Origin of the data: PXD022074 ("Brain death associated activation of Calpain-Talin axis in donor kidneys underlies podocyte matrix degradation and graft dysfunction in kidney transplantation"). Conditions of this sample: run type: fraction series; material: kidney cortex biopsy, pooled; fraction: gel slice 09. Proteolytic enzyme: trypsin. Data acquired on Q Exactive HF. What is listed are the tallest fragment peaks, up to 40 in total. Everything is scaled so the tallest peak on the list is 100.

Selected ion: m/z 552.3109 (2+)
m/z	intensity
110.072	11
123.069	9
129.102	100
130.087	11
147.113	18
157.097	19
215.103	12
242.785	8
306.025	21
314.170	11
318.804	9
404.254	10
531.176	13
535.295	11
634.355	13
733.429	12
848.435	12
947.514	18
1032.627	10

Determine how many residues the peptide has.
10 residues.

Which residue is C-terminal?
Lysine, symbol K.

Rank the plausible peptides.
GVVDVVMKEK
Estimated probability: 99%

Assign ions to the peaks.
y1 (147.113), y3 (404.254), y4 (535.295), y5 (634.355), y6 (733.429), y8 (947.514), b2 (157.097), y1-NH3 (130.087), a2 (129.102), internal-VD (215.103), internal-VVD (314.170)